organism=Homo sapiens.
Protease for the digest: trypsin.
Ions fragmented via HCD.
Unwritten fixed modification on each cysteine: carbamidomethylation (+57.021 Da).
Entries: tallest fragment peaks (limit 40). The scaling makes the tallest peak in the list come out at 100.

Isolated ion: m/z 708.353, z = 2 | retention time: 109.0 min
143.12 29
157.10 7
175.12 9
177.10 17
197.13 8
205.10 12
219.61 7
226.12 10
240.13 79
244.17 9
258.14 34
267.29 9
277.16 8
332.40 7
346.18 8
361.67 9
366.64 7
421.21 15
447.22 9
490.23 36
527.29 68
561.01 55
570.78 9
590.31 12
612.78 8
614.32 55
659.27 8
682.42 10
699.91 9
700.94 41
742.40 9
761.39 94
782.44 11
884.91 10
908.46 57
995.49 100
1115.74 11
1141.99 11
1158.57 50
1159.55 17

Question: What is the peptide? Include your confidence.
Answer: (carb)-TLYSFFSPSPAR [99%]

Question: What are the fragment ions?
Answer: y1 (175.12), y5 (527.29), y6 (614.32), y7 (761.39), y8 (908.46), y9 (995.49), b2 (258.14), b3 (421.21), y10-H2O++ (570.78), b2-H2O (240.13), b4-H2O (490.23), internal LY (277.16)

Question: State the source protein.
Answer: Uracil-DNA glycosylase (UNG, P13051), residues 6 to 17.

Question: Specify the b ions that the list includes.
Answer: b2 and b3.

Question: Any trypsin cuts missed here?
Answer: The peptide contains none.

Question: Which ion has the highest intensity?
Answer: The identity of the m/z 995.49 peak is y9: the last 9 residues (SFFSPSPAR), charge 1+.